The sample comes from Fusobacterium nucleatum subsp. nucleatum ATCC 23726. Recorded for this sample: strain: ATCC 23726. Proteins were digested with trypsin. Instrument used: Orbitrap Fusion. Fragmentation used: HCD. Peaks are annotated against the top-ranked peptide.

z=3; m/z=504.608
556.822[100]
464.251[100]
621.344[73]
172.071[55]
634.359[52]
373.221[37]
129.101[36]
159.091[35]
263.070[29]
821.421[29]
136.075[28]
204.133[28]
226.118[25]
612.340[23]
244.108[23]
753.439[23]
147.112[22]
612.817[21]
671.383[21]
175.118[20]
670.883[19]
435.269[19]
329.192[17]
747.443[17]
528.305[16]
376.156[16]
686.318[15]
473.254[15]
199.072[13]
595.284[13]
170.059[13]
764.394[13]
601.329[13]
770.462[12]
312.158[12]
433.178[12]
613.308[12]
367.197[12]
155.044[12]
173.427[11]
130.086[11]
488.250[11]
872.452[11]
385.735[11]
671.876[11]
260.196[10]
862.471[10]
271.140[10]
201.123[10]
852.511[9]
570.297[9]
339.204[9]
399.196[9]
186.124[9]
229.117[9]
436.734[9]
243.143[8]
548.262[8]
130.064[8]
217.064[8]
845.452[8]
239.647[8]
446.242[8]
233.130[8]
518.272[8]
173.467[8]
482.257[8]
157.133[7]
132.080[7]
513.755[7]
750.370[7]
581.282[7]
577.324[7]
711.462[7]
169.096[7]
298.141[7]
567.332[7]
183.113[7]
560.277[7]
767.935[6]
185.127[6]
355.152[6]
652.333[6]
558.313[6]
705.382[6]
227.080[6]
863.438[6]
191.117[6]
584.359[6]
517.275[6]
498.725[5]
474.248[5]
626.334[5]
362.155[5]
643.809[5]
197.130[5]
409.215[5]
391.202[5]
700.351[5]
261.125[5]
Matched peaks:
ion	m/z
b2-NH3	155.044
W immonium	159.091
b2	172.071
y1	175.118
a3	243.143
b3	271.140
y3	329.192
y7^2	385.735
y8^2	435.269
y9^2	528.305
y10^2	556.822
y5-NH3	567.332
y5	584.359
y11-H2O^2	612.340
y11-NH3^2	612.817
y11^2	621.344
y12^2	670.883
y12^2 13C	671.383
y7-NH3	753.439
y7	770.462
y8-NH3	852.511
Potential peptides:
  GNVEGWVSVVRPGR | 0.99
PTMs: none
Molecular formula: C66H106N22O19
Calculated mass: 1510.8005 Da
Explained intensity: 34%
Cleavages seen: 9 of 13
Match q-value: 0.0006
Organism: Fusobacterium nucleatum
Precursor neutral mass: 1510.802 Da
Order not shown by the fragments: G1-N2, S8-V9, V10-R11, P12-G13
Apparently also in the isolation window: M[Oxidation]DLGLPYGK (2+), giving y1 147.112, y2 204.133, b2 263.070, y3 367.197, b3 376.156, b4 433.178, y4 464.251, y6 634.359, y7 747.443, y8 862.471